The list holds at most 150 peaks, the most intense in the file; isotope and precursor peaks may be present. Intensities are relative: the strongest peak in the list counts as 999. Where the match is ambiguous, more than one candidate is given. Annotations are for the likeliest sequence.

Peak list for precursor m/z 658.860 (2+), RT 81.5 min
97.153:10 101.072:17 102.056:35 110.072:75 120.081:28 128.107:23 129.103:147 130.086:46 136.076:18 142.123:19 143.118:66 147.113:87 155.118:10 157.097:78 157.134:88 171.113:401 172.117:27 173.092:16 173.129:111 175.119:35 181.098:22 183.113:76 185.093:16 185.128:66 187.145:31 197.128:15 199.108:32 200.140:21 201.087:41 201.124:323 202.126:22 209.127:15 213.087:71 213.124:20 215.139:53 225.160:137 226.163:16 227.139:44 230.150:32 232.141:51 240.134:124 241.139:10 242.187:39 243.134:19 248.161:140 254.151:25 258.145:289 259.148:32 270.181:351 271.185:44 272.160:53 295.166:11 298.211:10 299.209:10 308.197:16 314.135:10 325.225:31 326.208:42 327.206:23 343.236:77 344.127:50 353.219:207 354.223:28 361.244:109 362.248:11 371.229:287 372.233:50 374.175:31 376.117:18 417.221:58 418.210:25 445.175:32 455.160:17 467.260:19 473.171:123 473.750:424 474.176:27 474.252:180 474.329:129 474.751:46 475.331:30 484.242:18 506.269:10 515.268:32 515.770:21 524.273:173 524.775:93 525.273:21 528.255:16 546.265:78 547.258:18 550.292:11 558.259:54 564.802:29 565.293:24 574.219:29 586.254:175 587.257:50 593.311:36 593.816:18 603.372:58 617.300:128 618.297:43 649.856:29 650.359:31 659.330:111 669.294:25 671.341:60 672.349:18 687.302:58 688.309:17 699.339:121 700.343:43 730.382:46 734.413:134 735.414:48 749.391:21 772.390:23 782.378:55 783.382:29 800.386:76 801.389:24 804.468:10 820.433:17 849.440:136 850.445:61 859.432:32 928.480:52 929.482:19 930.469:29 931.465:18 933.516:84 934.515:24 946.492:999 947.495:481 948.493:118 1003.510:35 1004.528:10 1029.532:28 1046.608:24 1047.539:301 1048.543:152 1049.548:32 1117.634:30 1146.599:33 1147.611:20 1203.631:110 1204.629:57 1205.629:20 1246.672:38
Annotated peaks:
* 102.056 = immonium E
* 129.103 = y1-H2O
* 130.086 = y1-NH3
* 143.118 = a2
* 147.113 = y1
* 157.097 = int(GV)
* 171.113 = b2
* 172.117 = b2 M+1
* 173.129 = int(VT-CO)
* 181.098 = int(TP-H2O)
* 183.113 = int(VT-H2O)
* 185.093 = int(PD-CO)
* 187.145 = int(LT-CO)
* 197.128 = int(LT-H2O)
* 199.108 = int(TP)
* 201.124 = int(VT)
* 202.126 = int(VT) M+1
* 213.087 = int(PD)
* 215.139 = int(LT)
* 230.150 = y2-H2O
* 240.134 = int(GVT-H2O)
* 241.139 = int(GVT-H2O) M+1
* 242.187 = a3
* 243.134 = int(EL)
* 248.161 = y2
* 258.145 = int(GVT)
* 259.148 = int(GVT) M+1
* 270.181 = b3
* 271.185 = b3 M+1
* 314.135 = int(TPD)
* 343.236 = y3-H2O
* 344.127 = int(PDM)
* 353.219 = b4-H2O
* 354.223 = b4-H2O M+1
* 361.244 = y3
* 362.248 = y3 M+1
* 371.229 = b4
* 372.233 = b4 M+1
* 374.175 = int(MEL)
* 376.117 = int(DME)
* 445.175 = int(TPDM)
* 473.171 = int(PDME)
* 473.750 = y8 2+
* 474.176 = int(PDME) M+1
* 474.252 = y8 2+ M+1
* 474.329 = y4
* 474.751 = y8 2+ M+2
* 475.331 = y4 M+1
* 515.268 = y9-H2O 2+
* 515.770 = y9-H2O 2+ M+1
* 524.273 = y9 2+
* 524.775 = y9 2+ M+1
* 525.273 = y9 2+ M+2
* 564.802 = y10-H2O 2+
* 565.293 = b6-H2O
* 586.254 = int(PDMEL)
* 587.257 = int(PDMEL) M+1
* 593.311 = y11-H2O 2+
* 593.816 = y11-H2O 2+ M+1
* 603.372 = y5
* 649.856 = prec-H2O 2+
* 650.359 = prec-H2O 2+ M+1
* 699.339 = int(PDMELL)
* 700.343 = int(PDMELL) M+1
* 734.413 = y6
* 735.414 = y6 M+1
* 849.440 = y7
* 850.445 = y7 M+1
* 928.480 = y8-H2O
* 929.482 = y8-H2O M+1
* 946.492 = y8
* 947.495 = y8 M+1
* 948.493 = y8 M+2
* 1029.532 = y9-H2O
* 1047.539 = y9
* 1048.543 = y9 M+1
* 1049.548 = y9 M+2
* 1146.599 = y10
* 1147.611 = y10 M+1
* 1203.631 = y11
* 1204.629 = y11 M+1
* 1205.629 = y11 M+2
Top candidate: LGVTPDMELLTK (confidence 0.99)
Formula: C58H101N13O19S
Calculated monoisotopic mass: 1315.7057 Da
Bond coverage: 11 of 11
Protein match: DUF2853 family protein (Pden_2684, A1B5H7)
Location: 19-30
Residues the ladder does not order: none
Apparently also in the isolation window: ALLAIHGQELAELAEANGR/3 at m/z 659.36, with y1 175.119, b2 185.128, y2 232.141, b3 298.211, y4 417.221, y5 546.265, y6 617.300, y7 730.382, b8 804.468, y8 859.432, y9 930.469, b9 933.516, b11 1117.634, b12 1246.672

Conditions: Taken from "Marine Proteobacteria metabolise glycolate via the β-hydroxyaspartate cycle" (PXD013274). Species: Paracoccus denitrificans PD1222. Conditions of this sample: strain: PD1222; material: cells; time: mid-exponential phase; extract: SDS lysate, tryptic peptides (SP3). The enzyme used for digestion was trypsin. Spectra were acquired on Q Exactive.